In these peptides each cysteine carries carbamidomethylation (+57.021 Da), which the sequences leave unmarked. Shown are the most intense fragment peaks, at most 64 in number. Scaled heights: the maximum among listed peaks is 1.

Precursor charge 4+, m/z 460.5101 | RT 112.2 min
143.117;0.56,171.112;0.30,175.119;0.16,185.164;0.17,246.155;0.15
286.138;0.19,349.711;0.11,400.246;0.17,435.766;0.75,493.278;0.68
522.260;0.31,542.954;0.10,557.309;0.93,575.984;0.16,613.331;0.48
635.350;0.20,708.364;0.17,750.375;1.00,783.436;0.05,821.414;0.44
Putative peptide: LVRDELGADAAIIGNRR
Assignment confidence: 0.99
Formula: C77H135N27O25
Calculated monoisotopic mass: 1838.0122 Da
Precursor error: -0.5 ppm
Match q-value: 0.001
Peak labels: y1 (175.119), a2 (185.164), y7++ (400.246), y8++ (435.766), y9++ (493.278), y15+++ (542.954), y11++ (557.309), y16+++ (575.984), b5 (613.331), b7 (783.436)
Further peaks fit a co-eluting peptide: VADLFEAR, 2+, precursor 460.75. Ions: b2 (171.112), y2 (246.155), b3 (286.138), y5 (635.350), y6 (750.375), y7 (821.414)

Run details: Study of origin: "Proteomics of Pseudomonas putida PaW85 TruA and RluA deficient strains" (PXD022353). The sample is from Pseudomonas putida KT2440. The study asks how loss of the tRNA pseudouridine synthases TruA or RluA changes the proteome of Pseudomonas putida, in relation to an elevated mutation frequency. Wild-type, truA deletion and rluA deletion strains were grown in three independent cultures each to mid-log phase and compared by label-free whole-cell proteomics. Sample conditions: strain: PaW85 (KT2440 isogenic); material: whole cells; genotype: rluA deletion; medium: M9 glucose + casamino acids; time: mid-log phase. Digestion enzyme: trypsin. Instrument for these spectra: LTQ Orbitrap XL.